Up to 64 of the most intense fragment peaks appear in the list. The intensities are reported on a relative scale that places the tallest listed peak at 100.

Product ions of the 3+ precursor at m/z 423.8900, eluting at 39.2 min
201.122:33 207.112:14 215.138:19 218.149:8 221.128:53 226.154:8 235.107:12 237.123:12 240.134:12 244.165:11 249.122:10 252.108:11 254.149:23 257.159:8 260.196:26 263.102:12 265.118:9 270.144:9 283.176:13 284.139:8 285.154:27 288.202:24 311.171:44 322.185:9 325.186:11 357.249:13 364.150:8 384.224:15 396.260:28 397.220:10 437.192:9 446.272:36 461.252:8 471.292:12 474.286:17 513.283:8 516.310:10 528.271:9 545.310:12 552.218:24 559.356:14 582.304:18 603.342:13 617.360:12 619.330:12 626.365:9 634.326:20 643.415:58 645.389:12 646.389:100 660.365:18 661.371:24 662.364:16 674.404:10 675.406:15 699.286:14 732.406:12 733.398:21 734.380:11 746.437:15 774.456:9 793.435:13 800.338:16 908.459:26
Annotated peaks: 260.196 is y2 +IK, 357.249 is y3 +P, 471.292 is y4 +N, 793.435 is y7 +ANH, 397.220 is y7++, 908.459 is y8 +D, 528.271 is y9++ +F, 215.138 is b2 +IT
Putative IDs:
  ITFDANHNPIK (confidence 85%)
Formula: C57H88N16O17
Theoretical neutral mass: 1268.6513 Da
Share of listed intensity explained: 11%
Backbone bonds with an ion: 6 of 10
Precursor neutral mass: 1268.648 Da
Specificity: one end was not made by the enzyme
Stretches of unproven order: I1-T2, A5-H7, I10-K11

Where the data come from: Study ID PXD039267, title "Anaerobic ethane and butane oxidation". Sample conditions: organism: enrichment culture dominated by Candidatus Alkanivorans nitratireducens; material: enrichment culture cells; treatment: butane and nitrate; time: Phase 1 (nitrate reduction); setting: anaerobic bioreactor. The digestion used trypsin. Fragment spectra were generated by HCD and measured on Q Exactive.